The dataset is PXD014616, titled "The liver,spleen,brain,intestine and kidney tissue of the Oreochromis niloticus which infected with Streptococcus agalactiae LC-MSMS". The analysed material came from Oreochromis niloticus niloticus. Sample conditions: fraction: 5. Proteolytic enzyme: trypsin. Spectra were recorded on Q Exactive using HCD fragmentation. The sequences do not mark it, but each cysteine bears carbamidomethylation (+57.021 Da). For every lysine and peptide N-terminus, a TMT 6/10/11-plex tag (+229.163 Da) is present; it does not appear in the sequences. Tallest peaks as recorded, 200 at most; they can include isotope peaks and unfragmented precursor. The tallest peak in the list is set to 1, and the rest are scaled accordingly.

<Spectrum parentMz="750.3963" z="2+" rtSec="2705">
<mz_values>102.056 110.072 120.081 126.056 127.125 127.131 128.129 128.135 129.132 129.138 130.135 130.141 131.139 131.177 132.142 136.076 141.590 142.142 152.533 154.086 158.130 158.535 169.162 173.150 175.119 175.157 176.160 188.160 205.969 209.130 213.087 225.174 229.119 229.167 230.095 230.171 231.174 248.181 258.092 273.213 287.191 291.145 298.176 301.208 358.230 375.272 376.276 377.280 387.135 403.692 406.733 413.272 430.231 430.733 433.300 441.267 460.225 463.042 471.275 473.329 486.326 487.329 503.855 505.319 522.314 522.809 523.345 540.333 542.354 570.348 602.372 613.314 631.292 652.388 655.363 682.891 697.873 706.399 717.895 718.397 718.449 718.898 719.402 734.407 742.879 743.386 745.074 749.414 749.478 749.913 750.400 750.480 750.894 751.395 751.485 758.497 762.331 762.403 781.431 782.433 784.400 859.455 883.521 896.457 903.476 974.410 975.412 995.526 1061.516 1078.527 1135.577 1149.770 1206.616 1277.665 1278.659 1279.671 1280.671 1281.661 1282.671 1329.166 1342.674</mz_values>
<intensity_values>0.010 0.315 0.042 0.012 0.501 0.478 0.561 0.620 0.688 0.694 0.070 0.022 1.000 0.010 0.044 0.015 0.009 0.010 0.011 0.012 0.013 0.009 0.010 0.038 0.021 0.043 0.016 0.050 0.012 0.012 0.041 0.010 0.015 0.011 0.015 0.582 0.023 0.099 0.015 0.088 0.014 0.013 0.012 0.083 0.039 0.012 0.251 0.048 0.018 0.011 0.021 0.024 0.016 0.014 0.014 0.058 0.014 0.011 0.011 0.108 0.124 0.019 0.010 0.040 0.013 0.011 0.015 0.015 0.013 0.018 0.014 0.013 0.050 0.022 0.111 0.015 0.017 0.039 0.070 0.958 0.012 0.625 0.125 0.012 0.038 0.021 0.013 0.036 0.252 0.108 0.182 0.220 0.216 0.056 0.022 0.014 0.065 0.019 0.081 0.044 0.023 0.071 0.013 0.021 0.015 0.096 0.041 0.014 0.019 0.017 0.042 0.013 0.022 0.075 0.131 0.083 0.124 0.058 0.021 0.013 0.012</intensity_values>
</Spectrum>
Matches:
1) AGM(ox)VDEFEK (confidence 0.90)
Modified residues: oxidation on M3; Monoisotopic mass: 1498.7743 Da; Intensity explained: 70%; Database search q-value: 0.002; Neutral mass: 1498.778 Da
What each peak is:
reporter ion	131.139
precursor-CH4SO^2	718.397
reporter ion	129.138
reporter ion	129.132
precursor-CH4SO^2 iso1	718.898
reporter ion	128.135
whole tag	230.171
reporter ion	128.129
reporter ion	127.125
reporter ion	127.131
y1	376.276
precursor^2	750.400
precursor-CH4SO^2 iso2	719.402
b5-CH4SO	655.363
a1	273.213
b1	301.208
y4	781.431
reporter ion	130.135
b3-CH4SO	441.267
y1 iso1	377.280
y4 iso1	782.433
reporter ion iso1	132.142
imm(F)	120.081
y2	505.319
b2	358.230
whole tag iso1	231.174
b6-CH4SO	784.400
y3	652.388
reporter ion	130.141
y5	896.457
b4-CH4SO	540.333
y6	995.526
imm(E)	102.056
Likely also present: DDGNMPDIPAHPCEPK/3 at m/z 751.03, with b2 460.225, y2 473.329, y3 602.372, b4 631.292, b5 762.331, y4 762.403, y5 859.455, b7 974.410